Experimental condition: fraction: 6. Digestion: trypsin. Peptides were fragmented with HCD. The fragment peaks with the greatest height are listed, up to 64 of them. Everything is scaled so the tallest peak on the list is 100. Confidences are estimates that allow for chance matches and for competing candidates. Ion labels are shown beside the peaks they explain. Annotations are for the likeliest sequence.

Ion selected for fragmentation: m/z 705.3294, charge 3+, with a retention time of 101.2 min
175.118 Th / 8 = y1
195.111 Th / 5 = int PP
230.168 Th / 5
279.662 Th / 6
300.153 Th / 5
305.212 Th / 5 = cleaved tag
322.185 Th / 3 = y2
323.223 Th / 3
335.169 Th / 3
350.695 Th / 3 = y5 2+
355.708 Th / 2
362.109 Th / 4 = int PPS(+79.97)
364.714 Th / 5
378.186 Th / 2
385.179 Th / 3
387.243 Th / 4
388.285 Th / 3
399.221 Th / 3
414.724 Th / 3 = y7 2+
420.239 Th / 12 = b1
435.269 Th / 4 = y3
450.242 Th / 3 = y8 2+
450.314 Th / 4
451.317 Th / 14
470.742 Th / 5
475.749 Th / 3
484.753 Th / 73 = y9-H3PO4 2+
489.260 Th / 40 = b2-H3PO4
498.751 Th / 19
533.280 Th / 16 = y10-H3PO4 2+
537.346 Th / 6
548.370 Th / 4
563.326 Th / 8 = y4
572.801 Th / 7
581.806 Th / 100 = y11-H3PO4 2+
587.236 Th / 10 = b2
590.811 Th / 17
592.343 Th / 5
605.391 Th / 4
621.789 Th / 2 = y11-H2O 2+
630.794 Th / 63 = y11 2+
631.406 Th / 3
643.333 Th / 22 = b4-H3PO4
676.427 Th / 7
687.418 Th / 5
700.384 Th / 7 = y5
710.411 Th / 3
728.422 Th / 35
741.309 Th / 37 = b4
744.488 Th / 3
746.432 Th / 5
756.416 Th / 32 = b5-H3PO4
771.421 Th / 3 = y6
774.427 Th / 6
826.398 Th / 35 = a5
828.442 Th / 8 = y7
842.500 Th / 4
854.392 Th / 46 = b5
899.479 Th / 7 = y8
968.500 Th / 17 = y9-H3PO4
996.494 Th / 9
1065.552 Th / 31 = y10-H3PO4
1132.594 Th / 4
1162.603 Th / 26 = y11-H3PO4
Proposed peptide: (+304.21)-DS(+79.97)PGIPPS(+79.97)AGAHQLFR
Match confidence: firm
Elemental formula: C81[13C]7H139N23[15N]2O31P2
Precursor mass error: -2.6 ppm
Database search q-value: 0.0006
Measured neutral mass: 2112.966 Da